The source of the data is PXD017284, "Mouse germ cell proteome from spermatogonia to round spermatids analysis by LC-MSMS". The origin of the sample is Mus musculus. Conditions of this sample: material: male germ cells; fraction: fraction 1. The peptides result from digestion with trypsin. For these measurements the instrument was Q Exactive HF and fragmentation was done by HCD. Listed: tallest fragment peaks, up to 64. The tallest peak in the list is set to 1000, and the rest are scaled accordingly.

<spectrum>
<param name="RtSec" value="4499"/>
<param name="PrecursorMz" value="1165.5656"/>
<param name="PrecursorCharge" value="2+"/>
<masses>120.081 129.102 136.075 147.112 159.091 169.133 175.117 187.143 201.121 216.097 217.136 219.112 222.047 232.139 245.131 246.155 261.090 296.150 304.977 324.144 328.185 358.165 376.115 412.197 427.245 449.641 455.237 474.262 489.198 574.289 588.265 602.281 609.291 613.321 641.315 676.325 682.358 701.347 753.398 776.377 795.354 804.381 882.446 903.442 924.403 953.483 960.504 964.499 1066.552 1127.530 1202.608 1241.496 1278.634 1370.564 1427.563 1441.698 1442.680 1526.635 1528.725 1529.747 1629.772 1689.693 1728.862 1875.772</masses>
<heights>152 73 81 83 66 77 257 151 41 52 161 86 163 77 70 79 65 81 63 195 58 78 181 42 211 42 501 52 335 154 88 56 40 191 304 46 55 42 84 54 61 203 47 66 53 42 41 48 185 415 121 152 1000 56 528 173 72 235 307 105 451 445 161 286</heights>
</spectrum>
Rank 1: IMEDLVTSYPDLAEAHALEGR
Certainty: very strong, 99%
Mods: none | Chemical formula: C101H160N26O35S | Precursor error: -4.0 ppm | Share of listed intensity explained: 41% | Precursor neutral mass: 2329.117 Da | Residues the ladder does not order: I1-M2, E3-D4, P10-D11, H16-A17, L18-E19
Peak identities: 1278.634 y12, 1629.772 y15, 489.198 b4, 1528.725 y14, 175.117 y1, 1066.552 y10, 376.115 MED internal, 1441.698 y13, 217.136 a2, 1728.862 y16, 574.289 a5, 753.398 y7, 136.075 imm. Y, 232.139 y2, 245.131 b2, 328.185 DLV internal, 602.281 b5, 682.358 y6, 474.262 y4, 882.446 y8, 953.483 y9, 701.347 b6